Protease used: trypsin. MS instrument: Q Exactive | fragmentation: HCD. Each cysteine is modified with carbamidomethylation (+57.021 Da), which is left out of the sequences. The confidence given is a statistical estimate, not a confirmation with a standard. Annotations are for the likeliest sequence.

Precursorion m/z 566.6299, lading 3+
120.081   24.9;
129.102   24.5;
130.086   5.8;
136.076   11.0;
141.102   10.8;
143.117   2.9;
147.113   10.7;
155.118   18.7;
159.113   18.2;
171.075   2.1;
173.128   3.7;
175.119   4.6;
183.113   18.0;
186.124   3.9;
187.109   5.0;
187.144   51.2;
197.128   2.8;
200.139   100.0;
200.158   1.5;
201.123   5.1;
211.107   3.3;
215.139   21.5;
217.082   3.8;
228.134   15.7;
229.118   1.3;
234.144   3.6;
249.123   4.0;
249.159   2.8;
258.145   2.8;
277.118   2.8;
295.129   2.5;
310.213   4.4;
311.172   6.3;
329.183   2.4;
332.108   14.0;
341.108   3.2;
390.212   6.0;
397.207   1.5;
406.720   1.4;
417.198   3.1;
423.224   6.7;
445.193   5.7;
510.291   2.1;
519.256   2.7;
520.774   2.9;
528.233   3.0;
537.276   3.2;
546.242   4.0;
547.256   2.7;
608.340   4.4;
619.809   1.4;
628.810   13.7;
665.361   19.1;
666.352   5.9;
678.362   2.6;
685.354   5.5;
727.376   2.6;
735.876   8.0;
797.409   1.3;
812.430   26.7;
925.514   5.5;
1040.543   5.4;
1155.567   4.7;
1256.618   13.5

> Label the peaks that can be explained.
m/z 147.11: y1 +K
m/z 423.22: y3 +FE
m/z 608.34: y5 +GK
m/z 665.36: y6 +G
m/z 812.43: y7 +F
m/z 406.72: y7 2+
m/z 925.51: y8 +I
m/z 1040.54: y9 +D
m/z 520.77: y9 2+
m/z 1155.57: y10 +D
m/z 1256.62: y11 +T
m/z 628.81: y11 2+
m/z 685.35: y12 2+ +L
m/z 735.88: y13 2+ +T
m/z 228.13: b2 +NI
m/z 329.18: b3 +T
m/z 129.10: y1-H2O
m/z 130.09: y1-NH3
m/z 258.15: y2-H2O
m/z 619.81: y11-H2O 2+
m/z 211.11: b2-NH3
m/z 311.17: b3-H2O
m/z 200.14: a2
m/z 186.12: int. GK
m/z 187.14: int. IT-CO
m/z 197.13: int. IT-H2O
m/z 201.12: int. DI-CO
m/z 215.14: int. IT
m/z 217.08: int. TD
m/z 229.12: int. DI
m/z 249.12: int. FE-CO
m/z 277.12: int. FE
m/z 332.11: int. TDD
m/z 390.21: int. FGGK
m/z 445.19: int. LTDD
m/z 120.08: F immonium

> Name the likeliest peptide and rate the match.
{"NITLTDDIFGGKFEK": "99%"}